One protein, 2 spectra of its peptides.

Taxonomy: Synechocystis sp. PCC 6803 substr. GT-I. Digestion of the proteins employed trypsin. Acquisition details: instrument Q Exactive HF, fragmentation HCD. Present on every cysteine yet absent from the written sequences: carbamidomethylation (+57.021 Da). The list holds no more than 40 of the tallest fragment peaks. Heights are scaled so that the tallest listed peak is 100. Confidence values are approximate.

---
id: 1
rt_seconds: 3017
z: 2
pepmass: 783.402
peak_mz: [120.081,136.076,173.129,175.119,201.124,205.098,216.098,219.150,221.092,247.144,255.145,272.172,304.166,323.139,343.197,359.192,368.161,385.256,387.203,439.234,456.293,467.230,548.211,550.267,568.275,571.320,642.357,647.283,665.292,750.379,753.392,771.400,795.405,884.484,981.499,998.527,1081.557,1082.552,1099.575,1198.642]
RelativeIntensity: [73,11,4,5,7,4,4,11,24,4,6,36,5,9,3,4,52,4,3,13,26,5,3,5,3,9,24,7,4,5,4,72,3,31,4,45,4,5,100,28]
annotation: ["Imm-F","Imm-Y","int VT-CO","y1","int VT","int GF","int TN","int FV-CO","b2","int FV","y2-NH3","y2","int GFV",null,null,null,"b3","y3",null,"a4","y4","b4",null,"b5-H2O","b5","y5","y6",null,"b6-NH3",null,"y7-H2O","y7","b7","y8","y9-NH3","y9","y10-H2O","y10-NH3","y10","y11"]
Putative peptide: YGFVTNIEADAIPR
Estimated confidence: almost certain

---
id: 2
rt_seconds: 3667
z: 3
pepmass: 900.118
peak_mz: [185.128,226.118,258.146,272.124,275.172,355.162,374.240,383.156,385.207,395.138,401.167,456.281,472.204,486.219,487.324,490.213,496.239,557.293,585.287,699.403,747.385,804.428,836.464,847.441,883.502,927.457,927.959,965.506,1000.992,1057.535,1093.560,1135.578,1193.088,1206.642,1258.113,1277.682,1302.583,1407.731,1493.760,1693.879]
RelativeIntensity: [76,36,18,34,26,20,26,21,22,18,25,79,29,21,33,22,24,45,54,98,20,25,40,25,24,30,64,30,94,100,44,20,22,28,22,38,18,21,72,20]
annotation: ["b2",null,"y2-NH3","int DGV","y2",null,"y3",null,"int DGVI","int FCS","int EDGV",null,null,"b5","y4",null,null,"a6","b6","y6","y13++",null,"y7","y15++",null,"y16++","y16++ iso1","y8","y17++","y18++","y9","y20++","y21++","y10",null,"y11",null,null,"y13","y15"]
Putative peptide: LAEDGVIFCSISEALQEHPDLVQK
Estimated confidence: almost certain

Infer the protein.
Iron-sulfur cluster assembly SufBD family protein slr0074 (slr0074, Q55790).

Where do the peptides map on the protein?
YGFVTNIEADAIPR (16-29), LAEDGVIFCSISEALQEHPDLVQK (143-166).

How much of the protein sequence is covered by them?
Residues covered: 38; residues in the protein: 480; coverage: 8%.